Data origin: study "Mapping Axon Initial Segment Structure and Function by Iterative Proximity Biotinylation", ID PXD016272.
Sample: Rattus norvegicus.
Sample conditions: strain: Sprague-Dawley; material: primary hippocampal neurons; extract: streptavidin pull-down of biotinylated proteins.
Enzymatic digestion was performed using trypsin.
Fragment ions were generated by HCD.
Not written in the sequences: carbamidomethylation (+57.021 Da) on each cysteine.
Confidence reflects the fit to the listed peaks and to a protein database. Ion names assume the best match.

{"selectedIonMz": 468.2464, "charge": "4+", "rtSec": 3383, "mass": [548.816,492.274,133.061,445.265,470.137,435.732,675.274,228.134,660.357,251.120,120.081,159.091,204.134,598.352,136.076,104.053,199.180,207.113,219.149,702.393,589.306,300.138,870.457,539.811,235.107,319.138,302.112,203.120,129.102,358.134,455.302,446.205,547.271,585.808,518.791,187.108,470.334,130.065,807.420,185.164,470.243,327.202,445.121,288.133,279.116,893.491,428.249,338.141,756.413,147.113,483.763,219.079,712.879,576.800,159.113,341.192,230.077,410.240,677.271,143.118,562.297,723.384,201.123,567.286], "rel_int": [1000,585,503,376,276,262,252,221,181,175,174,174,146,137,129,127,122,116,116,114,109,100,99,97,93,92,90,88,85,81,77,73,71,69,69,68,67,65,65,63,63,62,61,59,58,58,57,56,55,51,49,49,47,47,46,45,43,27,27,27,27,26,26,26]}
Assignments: 147.113 y1, 204.134 y2, 341.192 y3, 470.243 y4, 567.286 y5, 723.384 y6, 870.457 y7, 435.732 y7(2+), 492.274 y8(2+), 548.816 y9(2+), 598.352 y10(2+), 712.879 y12(2+), 219.079 b2, 446.205 b4, 675.274 b6, 129.102 y1-H2O, 187.108 y2-NH3, 483.763 y8-NH3(2+), 539.811 y9-H2O(2+), 300.138 b3-H2O, 228.134 VQ internal, 230.077 ND internal, 358.134 QND internal, 104.053 imm. M, 120.081 imm. F
Potential peptides:
#1 MSVQNDVLIFRPEHGK (secure, 99%)
Molecular formula: C82H132N24O24S
Precursor error: -0.1 ppm
Explained intensity: 49%
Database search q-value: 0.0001
Protein match: Ankyrin 3 (Ank3, A0ABK0M8U1)
Protein positions: 2731-2746
Order taken from the database: M1-S2, V3-Q4, N5-D6